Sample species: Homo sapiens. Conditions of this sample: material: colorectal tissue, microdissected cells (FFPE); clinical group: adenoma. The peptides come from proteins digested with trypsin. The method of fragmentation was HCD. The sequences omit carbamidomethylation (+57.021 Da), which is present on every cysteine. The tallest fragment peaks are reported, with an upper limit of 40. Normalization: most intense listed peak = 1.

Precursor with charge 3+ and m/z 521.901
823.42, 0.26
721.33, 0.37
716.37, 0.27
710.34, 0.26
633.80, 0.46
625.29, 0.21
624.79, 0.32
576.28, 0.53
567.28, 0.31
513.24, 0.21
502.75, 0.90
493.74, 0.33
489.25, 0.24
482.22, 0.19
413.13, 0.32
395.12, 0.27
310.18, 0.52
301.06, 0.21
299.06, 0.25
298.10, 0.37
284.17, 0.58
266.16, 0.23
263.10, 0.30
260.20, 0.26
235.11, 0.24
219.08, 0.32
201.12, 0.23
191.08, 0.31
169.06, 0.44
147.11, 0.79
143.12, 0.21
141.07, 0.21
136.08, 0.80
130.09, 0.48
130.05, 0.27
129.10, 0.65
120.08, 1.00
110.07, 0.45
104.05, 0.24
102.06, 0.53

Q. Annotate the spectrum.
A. y1 (147.11), y2 (284.17), y4 (513.24), y8^2+ (502.75), y9^2+ (576.28), y10^2+ (633.80), b2 (169.06), b3 (298.10), b4 (413.13), y1-18 (129.10), y1-17 (130.09), y2-18 (266.16), y8-18^2+ (493.74), y9-18^2+ (567.28), y10-18^2+ (624.79), y10-17^2+ (625.29), b4-18 (395.12), a2 (141.07), int FS (235.11), int DF (263.10), imm(E) (102.06), imm(H) (110.07), imm(F) (120.08)

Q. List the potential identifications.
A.
  [Gln->pyro-Glu]-QGEDFSRTFNDHK: 99%